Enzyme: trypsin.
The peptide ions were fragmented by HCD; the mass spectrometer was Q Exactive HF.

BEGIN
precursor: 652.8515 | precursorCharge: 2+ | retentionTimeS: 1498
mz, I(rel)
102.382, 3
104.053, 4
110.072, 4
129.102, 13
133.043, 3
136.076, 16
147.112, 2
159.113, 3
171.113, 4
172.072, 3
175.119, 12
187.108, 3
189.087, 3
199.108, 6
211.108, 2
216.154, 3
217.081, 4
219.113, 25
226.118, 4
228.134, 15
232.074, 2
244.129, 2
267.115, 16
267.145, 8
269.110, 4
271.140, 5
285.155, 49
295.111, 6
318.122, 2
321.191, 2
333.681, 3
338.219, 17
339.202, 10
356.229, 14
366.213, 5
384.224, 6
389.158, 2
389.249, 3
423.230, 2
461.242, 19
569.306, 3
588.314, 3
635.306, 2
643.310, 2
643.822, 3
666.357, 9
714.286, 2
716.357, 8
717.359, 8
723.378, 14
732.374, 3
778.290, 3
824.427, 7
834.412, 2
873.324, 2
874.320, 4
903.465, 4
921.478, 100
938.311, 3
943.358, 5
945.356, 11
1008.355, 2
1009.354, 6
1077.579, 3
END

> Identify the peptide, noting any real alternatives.
LNGVPTGPPPAER, probability 99%

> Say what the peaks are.
- 171.113: internal PT-CO
- 172.072: internal NG
- 175.119: y1
- 199.108: internal PT
- 211.108: b2-NH3
- 228.134: b2
- 267.145: b3-H2O
- 271.140: internal NGV
- 285.155: b3
- 333.681: y6++
- 356.229: a4
- 366.213: b4-H2O
- 384.224: b4
- 461.242: y9++
- 569.306: y5
- 666.357: y6
- 723.378: y7
- 824.427: y8
- 903.465: y9-H2O
- 921.478: y9